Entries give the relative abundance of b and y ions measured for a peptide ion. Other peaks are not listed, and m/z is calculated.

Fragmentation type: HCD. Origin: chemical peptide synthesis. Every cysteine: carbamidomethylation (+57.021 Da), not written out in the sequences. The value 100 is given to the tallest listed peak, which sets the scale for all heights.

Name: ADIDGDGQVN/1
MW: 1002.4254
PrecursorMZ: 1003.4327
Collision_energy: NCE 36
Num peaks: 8
133.061 90 y1
187.071 100 b2
232.129 71 y2
300.155 68 b3
415.182 97 b4
472.204 39 b5
587.231 47 b6
644.252 17 b7

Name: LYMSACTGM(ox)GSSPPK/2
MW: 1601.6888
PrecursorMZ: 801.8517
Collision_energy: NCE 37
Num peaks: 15
147.113 8 y1
244.166 25 y2
277.155 53 b2
341.218 100 y3
408.195 2 b3
428.250 15 y4
519.223 2 y10^2
572.304 12 y6
719.339 2 y7
776.361 14 y8
877.408 15 y9
1037.439 11 y10
1108.476 7 y11
1195.508 11 y12
1326.549 4 y13

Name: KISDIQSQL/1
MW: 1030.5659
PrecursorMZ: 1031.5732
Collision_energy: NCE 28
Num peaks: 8
444.245 25 b4
475.251 22 y4
557.329 67 b5
588.335 11 y5
685.388 66 b6
772.420 63 b7
790.394 10 y7
900.479 100 b8

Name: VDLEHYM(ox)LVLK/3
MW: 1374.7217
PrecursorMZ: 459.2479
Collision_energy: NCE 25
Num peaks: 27
147.113 6 y1
215.103 11 b2
236.678 1 y4^2
260.197 6 y2
297.648 1 b5^2
328.187 1 b3
359.265 1 y3
379.179 1 b6^2
391.728 1 y6^2
452.697 1 b7^2
457.229 1 b4
460.257 15 y7^2
472.349 1 y4
509.239 1 b8^2
524.778 8 y8^2
558.773 1 b9^2
581.320 38 y9^2
594.288 1 b5
619.385 2 y5
638.834 100 y10^2
757.352 1 b6
782.448 4 y6
904.387 1 b7
919.507 3 y7
1017.471 3 b8
1048.550 1 y8
1116.539 1 b9

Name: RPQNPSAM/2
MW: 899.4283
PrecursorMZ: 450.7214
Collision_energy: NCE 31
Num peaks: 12
150.058 95 y1
221.095 37 y2
248.635 8 b4^2
254.161 19 b2
297.161 2 b5^2
340.677 3 b6^2
376.196 2 b7^2
382.220 18 b3
405.180 9 y4
496.263 100 b4
680.347 55 b6
751.385 59 b7

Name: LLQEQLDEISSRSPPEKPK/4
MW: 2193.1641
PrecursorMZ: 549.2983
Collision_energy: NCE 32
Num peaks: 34
147.113 5 y1
227.175 14 b2
244.166 42 y2
348.208 2 y6^2
355.234 11 b3
371.540 1 y10^3
372.261 7 y3
409.235 3 y11^3
452.249 3 y12^3
469.775 1 y8^2
484.277 12 b4
490.591 1 y13^3
501.303 9 y4
513.291 12 y9^2
556.807 100 y10^2
598.356 11 y5
612.335 21 b5
613.349 55 y11^2
651.009 21 b17^3
677.870 49 y12^2
683.360 2 b18^3
694.367 1 y18^3
695.409 5 y6
735.383 66 y13^2
782.441 4 y7
791.925 18 y14^2
840.446 5 b7
847.441 4 b15^2
855.955 5 y15^2
911.963 1 b16^2
920.476 6 y16^2
969.489 5 b8
976.010 1 b17^2
984.505 1 y17^2

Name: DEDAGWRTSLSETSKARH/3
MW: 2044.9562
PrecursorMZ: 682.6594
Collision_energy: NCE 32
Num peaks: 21
156.077 100 y1
245.077 34 b2
256.159 4 y4^2
299.675 7 y5^2
350.198 13 y6^2
360.104 35 b3
383.215 14 y3
431.141 4 b4
458.236 11 y8^2
511.310 12 y4
598.342 19 y5
699.390 21 y6
779.908 10 y13^2
808.419 38 y14^2
828.432 10 y7
843.937 31 y15^2
901.451 41 y16^2
915.464 11 y8
945.951 5 b17^2
1018.422 7 b9
1131.506 8 b10

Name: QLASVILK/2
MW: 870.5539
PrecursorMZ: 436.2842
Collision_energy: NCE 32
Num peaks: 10
147.113 70 y1
242.150 7 b2
260.197 78 y2
313.187 4 b3
315.713 3 y6^2
373.281 42 y3
472.349 31 y4
559.381 62 y5
630.419 100 y6
743.503 8 y7

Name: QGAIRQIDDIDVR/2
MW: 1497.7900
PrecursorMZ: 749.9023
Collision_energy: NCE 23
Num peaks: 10
175.119 5 y1
274.187 100 y2
502.298 16 y4
526.310 1 b5
617.325 16 y5
882.479 14 b8
973.495 1 y8
997.506 13 b9
1225.617 45 b11
1324.686 1 b12